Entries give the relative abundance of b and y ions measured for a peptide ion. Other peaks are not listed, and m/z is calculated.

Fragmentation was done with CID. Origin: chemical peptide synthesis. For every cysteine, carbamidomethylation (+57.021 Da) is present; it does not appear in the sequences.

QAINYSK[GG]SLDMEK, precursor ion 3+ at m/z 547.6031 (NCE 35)
| 200.10 | 1 | "b2+"
| 261.62 | 3 | "y4++"
| 276.16 | 4 | "y2+"
| 313.19 | 3 | "b3+"
| 318.16 | 2 | "y5++"
| 361.67 | 4 | "y6++"
| 407.20 | 26 | "y3+"
| 427.23 | 2 | "b4+"
| 460.24 | 3 | "b7++"
| 482.74 | 27 | "y7++"
| 503.75 | 66 | "b8++"
| 522.22 | 63 | "y4+"
| 526.26 | 44 | "y8++"
| 560.29 | 2 | "b9++"
| 590.29 | 5 | "b5+"
| 607.79 | 36 | "y9++"
| 617.81 | 4 | "b10++"
| 635.31 | 29 | "y5+"
| 664.81 | 57 | "y10++"
| 677.33 | 5 | "b6+"
| 683.33 | 3 | "b11++"
| 721.35 | 18 | "y11++"
| 722.34 | 100 | "y6+"
| 747.85 | 3 | "b12++"
| 756.87 | 3 | "y12++"
| 964.48 | 7 | "y7+"
| 1051.51 | 2 | "y8+"

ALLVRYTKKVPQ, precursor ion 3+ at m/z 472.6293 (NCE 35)
| 147.08 | 2 | "y1+"
| 185.13 | 8 | "b2+"
| 244.13 | 9 | "y2+"
| 298.21 | 2 | "b3+"
| 343.20 | 2 | "y3+"
| 350.72 | 2 | "y6++"
| 409.25 | 3 | "b7++"
| 510.30 | 3 | "y8++"
| 537.35 | 4 | "b9++"
| 553.38 | 2 | "b5+"
| 559.84 | 32 | "y9++"
| 586.88 | 12 | "b10++"
| 599.39 | 3 | "y5+"
| 616.38 | 100 | "y10++"
| 635.41 | 10 | "b11++"
| 672.92 | 9 | "y11++"

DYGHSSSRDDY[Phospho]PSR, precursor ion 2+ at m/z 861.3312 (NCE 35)
| 359.20 | 4 | "y3+"
| 473.18 | 1 | "b4+"
| 560.21 | 2 | "b5+"
| 602.23 | 35 | "y4+"
| 682.23 | 1 | "b11++"
| 693.78 | 4 | "y11++"
| 717.26 | 13 | "y5+"
| 722.29 | 10 | "y12++"
| 734.27 | 1 | "b7+"
| 803.82 | 100 | "y13++"
| 832.29 | 4 | "y6+"
| 890.38 | 5 | "b8+"
| 988.39 | 3 | "y7+"
| 1005.40 | 20 | "b9+"
| 1075.42 | 2 | "y8+"
| 1120.43 | 41 | "b10+"
| 1162.45 | 3 | "y9+"
| 1249.48 | 4 | "y10+"
| 1363.46 | 3 | "b11+"